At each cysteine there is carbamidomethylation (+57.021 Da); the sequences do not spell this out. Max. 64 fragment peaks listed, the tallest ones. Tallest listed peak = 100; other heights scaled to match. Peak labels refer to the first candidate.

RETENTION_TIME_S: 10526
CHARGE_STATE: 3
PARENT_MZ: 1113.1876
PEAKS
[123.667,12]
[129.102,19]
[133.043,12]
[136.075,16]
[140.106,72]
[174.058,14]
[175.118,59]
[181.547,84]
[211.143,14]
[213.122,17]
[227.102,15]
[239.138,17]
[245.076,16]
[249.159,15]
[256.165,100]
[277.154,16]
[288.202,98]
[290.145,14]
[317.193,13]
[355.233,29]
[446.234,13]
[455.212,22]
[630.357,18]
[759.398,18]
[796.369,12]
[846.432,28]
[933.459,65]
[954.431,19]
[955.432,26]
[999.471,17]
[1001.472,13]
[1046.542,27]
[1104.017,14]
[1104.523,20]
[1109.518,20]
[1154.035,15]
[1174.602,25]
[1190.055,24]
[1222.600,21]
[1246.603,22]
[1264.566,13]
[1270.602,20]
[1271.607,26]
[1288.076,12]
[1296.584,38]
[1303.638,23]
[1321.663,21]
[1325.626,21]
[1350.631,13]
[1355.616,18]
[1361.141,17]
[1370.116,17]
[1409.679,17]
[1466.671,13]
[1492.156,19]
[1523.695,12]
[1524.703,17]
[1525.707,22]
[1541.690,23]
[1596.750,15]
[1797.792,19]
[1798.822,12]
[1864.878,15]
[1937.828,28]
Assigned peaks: {"175.118": "y1", "317.193": "y3", "446.234": "y4", "630.357": "y6", "759.398": "y7", "846.432": "y8", "933.459": "y9", "1046.542": "y10", "1174.602": "y11", "1303.638": "y12", "1797.792": "y16", "1296.584": "y23^2", "1370.116": "y24^2", "1492.156": "y26^2", "1541.690": "y27^2", "256.165": "b2", "355.233": "b3", "1288.076": "y23-NH3^2", "239.138": "b2-NH3", "1523.695": "b13-NH3", "133.043": "imm(C(cam))", "136.075": "imm(Y)", "1524.703": "b13-NH3 iso1", "1525.707": "b13-NH3 iso2"}
Possible peptides:
1) AK[+56.0262]VDEFPLCGHMVSDEYEQLSSEALEAAR (very likely)
Modified residues: propionylation on K2 | Precursor error: +3.9 ppm | Share of listed intensity explained: 42% | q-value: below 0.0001 | Source protein: Large ribosomal subunit protein uL16 (RPL10, P27635) | Neutral mass: 3336.541 Da | Order not shown by the fragments: A1-K2, D4-E5, P7-V13, S14-Y17, A24-L25

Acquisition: The study's record names Escherichia coli and Homo sapiens. Sample conditions: strain: A549; material: cells; treatment: no fixation; dose: 1 mM labeling reagent; time: 30 min labeling; medium: Ham's F-12K with 10% FBS. Digestion was done with trypsin. The measurements used Orbitrap Eclipse as the mass spectrometer and HCD for fragmentation.